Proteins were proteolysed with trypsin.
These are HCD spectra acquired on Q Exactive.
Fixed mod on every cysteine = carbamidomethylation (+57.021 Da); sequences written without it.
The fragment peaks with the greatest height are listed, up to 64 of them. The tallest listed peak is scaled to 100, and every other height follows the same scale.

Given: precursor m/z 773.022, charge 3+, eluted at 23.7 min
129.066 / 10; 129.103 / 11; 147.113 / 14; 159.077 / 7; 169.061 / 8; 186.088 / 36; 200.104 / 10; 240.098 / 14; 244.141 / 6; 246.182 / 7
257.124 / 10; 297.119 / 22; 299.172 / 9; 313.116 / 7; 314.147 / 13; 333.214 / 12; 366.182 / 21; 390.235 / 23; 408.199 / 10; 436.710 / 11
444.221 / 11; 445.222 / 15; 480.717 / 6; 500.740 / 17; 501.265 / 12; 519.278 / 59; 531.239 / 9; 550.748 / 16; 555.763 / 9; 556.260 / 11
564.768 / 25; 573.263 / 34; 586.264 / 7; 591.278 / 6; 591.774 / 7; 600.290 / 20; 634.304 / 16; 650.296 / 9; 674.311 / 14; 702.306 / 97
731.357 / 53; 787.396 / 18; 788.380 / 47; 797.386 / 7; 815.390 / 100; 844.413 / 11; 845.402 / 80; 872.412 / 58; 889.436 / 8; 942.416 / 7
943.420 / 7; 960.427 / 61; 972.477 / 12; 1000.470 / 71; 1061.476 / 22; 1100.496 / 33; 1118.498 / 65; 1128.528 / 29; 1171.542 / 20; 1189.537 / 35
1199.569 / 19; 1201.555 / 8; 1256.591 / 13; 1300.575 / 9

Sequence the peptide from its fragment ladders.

The 3+ precursor ion, m/z 773.022, has neutral mass 2316.044 Da.

Beginning at water plus a proton (19.018), read the y ions from the C-terminus:
y1 147.113: +128.095 = K
y2 246.182: +99.069 = V
y3 333.214: +87.032 = S
y4 390.235: +57.021 = G
y5 519.278: +129.043 = possibly E
y6 634.304: +115.026 = D
y7 731.357: +97.053 = P
y8 788.380: +57.023 = G
y9 845.402: +57.022 = G
y10 960.427: +115.025 = possibly D
y11 1061.476: +101.049 = T
y12 1118.498: +57.022 = G
y13 1189.537: +71.039 = A
Subtracting the last y ion from MH+: 1127.51 = an unassigned stretch

b series (read from the N-terminus; start 1.007, a proton):
b2 244.141: +243.134 = perhaps D + K, or R + S (order unknown)
b4 444.221: +200.080 = perhaps A + E (order unknown)
b5 573.263: +129.042 = E
b6 702.306: +129.043 = E
b7 815.390: +113.084 = L/I
b8 872.412: +57.022 = G
b9 1000.470: +128.058 = Q
b10 1128.528: +128.058 = Q
b11 1199.569: +71.041 = A
b12 1256.591: +57.022 = G

Result: (243.134 Da)(200.080 Da)EELGQQAGT(115.025 Da)GGPD(129.043 Da)GSVK, incomplete where a mass is shown. L is written for L/I.

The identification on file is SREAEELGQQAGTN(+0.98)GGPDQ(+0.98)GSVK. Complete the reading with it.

Gap 243.134 -> SR (243.133)
Gap 200.080 -> EA (200.080)
Gap 115.025 -> N(+0.98) (115.027)
Gap 129.043 -> Q(+0.98) (129.043)
Peptide mass: 2316.047 Da (calculated).

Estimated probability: 99%
Fragment assignments: 129.07 = internal AG, 129.10 = y1-H2O, 147.11 = y1, 159.08 = internal GT, 186.09 = internal GQ, 200.10 = internal QA, 244.14 = b2, 246.18 = y2, 257.12 = internal QQ, 299.17 = internal LGQ, 314.15 = internal GQQ, 333.21 = y3, 366.18 = y7^2, 390.24 = y4, 408.20 = b7^2, 436.71 = b8^2, 444.22 = b4, 480.72 = y10^2, 500.74 = b9^2, 501.27 = y5-H2O, 519.28 = y5, 531.24 = y11^2, 550.75 = y12-H2O^2, 555.76 = b10-H2O^2, 556.26 = b10-NH3^2, 564.77 = b10^2, 573.26 = b5, 586.26 = y13-H2O^2, 591.28 = b11-H2O^2, 591.77 = b11-NH3^2, 600.29 = b11^2, 634.30 = y6, 650.30 = y14-H2O^2, 674.31 = a6, 702.31 = b6, 731.36 = y7, 787.40 = a7, 788.38 = y8, 797.39 = b7-H2O, 815.39 = b7, 844.41 = a8, 845.40 = y9, 872.41 = b8, 942.42 = y10-H2O, 943.42 = y10-H2O 13C, 960.43 = y10, 972.48 = a9, 1000.47 = b9, 1061.48 = y11, 1100.50 = y12-H2O, 1118.50 = y12, 1128.53 = b10, 1189.54 = y13, 1199.57 = b11, 1256.59 = b12, 1300.58 = y14-NH3